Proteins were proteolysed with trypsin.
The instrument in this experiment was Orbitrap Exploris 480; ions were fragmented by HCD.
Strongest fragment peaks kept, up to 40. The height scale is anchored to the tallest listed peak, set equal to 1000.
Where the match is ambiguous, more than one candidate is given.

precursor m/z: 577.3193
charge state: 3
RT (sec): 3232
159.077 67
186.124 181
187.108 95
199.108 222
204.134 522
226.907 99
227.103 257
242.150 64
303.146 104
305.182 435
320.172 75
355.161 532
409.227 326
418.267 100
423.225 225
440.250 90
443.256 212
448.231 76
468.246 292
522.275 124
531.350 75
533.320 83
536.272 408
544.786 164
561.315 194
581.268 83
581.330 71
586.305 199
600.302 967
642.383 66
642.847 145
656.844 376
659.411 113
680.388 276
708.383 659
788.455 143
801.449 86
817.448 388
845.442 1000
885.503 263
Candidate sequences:
1) YRQLFHPEQLITGK 0.85
2) YRQIFHPEQLITGK 0.10
These differ only by I and L, which have the same mass.
Modified residues: none; Formula: C80H124N22O21; Monoisotopic mass: 1728.9311 Da; Precursor error: +2.8 ppm; Cleavages seen: 11 of 13; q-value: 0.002; Specificity: one end was not made by the enzyme; Stretches of unproven order: Y1-R2, G13-K14
Fragment assignments for the first candidate:
TG internal	159.08
y2-H2O	186.12
y2-NH3	187.11
PE-CO internal	199.11
y2	204.13
PE internal	227.10
QL internal	242.15
b2-NH3	303.15
y3	305.18
b2	320.17
PEQ internal	355.16
y4	418.27
b6++	423.23
y8++	443.26
b3	448.23
PEQL internal	468.25
y5	531.35
a4	533.32
b8++	536.27
b4	561.32
PEQLI internal	581.33
b9++	600.30
y6-NH3	642.38
b10++	656.84
y6	659.41
a5	680.39
b5	708.38
y7	788.46
a6	817.45
b6	845.44
y8	885.50